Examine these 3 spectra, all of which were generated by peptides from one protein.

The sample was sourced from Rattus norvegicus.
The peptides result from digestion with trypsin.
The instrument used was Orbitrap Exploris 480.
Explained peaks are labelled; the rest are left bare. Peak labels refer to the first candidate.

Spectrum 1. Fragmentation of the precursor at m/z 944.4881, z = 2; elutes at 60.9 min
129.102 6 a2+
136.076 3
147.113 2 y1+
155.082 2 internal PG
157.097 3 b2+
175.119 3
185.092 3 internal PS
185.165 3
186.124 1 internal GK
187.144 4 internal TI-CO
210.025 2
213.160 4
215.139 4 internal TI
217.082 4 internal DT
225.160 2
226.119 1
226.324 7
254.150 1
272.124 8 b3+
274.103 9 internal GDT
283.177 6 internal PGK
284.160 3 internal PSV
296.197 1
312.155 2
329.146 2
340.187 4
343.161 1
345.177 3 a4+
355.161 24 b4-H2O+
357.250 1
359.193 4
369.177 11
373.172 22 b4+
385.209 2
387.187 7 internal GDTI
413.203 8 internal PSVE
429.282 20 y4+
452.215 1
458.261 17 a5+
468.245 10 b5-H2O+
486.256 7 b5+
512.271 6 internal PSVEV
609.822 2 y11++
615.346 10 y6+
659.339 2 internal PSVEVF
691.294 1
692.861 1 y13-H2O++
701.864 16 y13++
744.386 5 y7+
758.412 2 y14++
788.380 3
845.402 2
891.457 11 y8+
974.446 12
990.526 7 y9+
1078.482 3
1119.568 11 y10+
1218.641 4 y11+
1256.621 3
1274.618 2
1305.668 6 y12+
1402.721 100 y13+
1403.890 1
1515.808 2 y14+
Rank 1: VGDTIPSVEVFEGEPGKK (confident)

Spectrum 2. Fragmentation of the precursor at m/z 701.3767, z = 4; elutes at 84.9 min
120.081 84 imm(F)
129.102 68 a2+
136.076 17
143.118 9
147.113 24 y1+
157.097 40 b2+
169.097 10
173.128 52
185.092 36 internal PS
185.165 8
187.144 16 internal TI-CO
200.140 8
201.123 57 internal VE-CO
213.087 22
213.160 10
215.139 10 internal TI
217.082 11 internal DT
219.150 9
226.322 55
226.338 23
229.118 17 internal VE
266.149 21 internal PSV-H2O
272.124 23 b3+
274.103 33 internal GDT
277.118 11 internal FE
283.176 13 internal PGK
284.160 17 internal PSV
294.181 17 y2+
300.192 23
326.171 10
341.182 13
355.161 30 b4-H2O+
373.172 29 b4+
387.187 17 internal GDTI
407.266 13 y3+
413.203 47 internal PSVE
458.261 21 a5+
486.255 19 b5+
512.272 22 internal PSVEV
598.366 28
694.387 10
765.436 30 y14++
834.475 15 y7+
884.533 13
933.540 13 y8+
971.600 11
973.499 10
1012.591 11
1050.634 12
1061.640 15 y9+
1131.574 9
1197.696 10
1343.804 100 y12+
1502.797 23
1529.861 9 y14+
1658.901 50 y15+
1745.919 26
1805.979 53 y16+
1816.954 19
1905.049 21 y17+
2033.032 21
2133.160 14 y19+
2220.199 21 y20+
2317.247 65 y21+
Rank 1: VGDTIPSVEVFEGEPGKKVNLAELFK (confident)

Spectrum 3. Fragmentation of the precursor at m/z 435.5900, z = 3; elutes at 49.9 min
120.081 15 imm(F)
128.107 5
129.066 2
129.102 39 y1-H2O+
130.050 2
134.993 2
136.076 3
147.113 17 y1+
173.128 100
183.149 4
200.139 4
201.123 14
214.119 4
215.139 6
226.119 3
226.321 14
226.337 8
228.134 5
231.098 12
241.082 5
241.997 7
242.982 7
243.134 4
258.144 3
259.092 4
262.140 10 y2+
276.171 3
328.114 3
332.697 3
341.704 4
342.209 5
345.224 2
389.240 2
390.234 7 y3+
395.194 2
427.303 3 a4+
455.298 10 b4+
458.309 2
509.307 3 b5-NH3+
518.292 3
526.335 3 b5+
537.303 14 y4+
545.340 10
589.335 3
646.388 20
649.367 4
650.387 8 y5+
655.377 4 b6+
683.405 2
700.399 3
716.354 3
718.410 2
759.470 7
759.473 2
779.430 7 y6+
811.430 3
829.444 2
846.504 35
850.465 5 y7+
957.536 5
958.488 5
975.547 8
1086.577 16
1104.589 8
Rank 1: KVNLAELFKDK (confident)
Probably co-isolated: SLEESITRLEK [z=3] - 201.123: b2+, 389.240: y3+, 545.340: y4+, 646.388: y5+, 759.473: y6+, 846.504: y7+, 975.547: y8+, 1104.589: y9+

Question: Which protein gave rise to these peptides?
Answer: Peroxiredoxin-5, mitochondrial (Prdx5, Q9R063).

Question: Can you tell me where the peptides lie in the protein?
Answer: VGDTIPSVEVFEGEPGKK (57-74), VGDTIPSVEVFEGEPGKKVNLAELFK (57-82), KVNLAELFKDK (74-84).

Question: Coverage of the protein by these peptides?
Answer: Residues covered: 28; residues in the protein: 213; coverage: 13%.